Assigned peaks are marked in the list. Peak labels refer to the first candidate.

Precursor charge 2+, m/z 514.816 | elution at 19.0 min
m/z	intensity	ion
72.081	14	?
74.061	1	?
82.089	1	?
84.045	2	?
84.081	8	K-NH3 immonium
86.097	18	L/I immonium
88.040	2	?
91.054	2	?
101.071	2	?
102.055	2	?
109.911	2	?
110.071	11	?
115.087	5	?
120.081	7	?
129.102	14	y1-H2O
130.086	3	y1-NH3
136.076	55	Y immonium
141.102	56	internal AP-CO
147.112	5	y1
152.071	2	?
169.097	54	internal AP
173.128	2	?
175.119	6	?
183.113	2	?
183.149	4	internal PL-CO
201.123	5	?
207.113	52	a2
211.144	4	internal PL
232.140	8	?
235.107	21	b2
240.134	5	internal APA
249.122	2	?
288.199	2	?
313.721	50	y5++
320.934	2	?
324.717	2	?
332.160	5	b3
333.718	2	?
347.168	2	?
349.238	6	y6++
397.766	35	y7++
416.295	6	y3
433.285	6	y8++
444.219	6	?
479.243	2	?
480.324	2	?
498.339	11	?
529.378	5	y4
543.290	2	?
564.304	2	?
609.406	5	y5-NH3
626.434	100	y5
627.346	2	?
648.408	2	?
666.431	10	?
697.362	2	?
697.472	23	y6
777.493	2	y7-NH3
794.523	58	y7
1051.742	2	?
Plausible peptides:
1) YAPAPLLRK (prob. 99%)
Formula: C49H81N13O11 | Backbone bonds with an ion: 7 of 8 | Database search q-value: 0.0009 | Protein match: 3-hydroxybutyryl-CoA dehydrogenase (HMP0721_1665, E6MHW0) | Organism: Pseudoramibacter alactolyticus | Precursor neutral mass: 1027.617 Da | Residues whose order the peaks leave open: L7-R8

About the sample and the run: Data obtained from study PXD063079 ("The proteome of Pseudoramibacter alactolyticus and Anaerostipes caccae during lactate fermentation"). Species in the dataset: Anaerostipes caccae and Pseudoramibacter alactolyticus. Proteolytic enzyme: trypsin. Note that the data were acquired on Q Exactive with HCD fragmentation.